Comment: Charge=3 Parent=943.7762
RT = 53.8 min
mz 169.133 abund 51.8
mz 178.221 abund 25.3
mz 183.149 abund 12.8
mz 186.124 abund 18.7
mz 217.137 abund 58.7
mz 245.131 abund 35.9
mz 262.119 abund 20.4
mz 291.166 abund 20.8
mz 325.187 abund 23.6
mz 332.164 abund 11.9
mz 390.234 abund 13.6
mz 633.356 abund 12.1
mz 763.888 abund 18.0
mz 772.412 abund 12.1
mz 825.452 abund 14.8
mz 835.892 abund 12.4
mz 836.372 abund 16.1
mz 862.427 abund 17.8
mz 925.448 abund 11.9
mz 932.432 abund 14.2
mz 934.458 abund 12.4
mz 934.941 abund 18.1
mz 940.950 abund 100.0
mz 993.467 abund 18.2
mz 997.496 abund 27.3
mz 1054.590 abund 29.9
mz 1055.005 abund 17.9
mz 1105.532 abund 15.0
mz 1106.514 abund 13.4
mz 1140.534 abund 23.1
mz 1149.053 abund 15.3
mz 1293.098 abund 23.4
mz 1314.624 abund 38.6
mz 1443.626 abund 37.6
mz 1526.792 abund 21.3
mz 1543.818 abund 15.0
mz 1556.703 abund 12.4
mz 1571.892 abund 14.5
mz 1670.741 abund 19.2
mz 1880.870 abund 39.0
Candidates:
1. LMSSNSTDLPLNIE[+14.0157]C[+57.0215]FMNDKDVSGK (90%)
Elemental formula: C118H193N31O43S3
Error: +1.3 ppm
Protein match: Heat shock protein 105 kDa (HSPH1, Q92598)
Position in protein: 276-300
Species: Homo sapiens
Residues the ladder does not order: L1-M2, S4-N5, P10-L11, E14-C15, N18-D19, K20-D21, S23-K25
Assigned peaks: y2-H2O (186.124), a2 (217.137), b2 (245.131), y3 (291.166), internal-PLN (325.187), b3 (332.164), y4 (390.234), y6 (633.356), y8 (862.427), y16-NH3++ (932.432), y16++ (940.950), y9 (993.467), y17++ (997.496), y18++ (1055.005), y19++ (1105.532), y10 (1140.534), y20++ (1149.053), y23++ (1293.098), y12 (1443.626), y13 (1556.703), y14 (1670.741), y16 (1880.870)

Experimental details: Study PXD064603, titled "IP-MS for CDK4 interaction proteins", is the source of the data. Biological source: Homo sapiens. The sample: strain: HEK-293T; material: cells; genotype: Flag empty vector; treatment: anti-Flag immunoprecipitation; time: 48 h after transfection; extract: Flag M2-agarose pull-down, SDS-PAGE. Protease: trypsin. The spectra come from Orbitrap Fusion Lumos, and fragmentation was by HCD.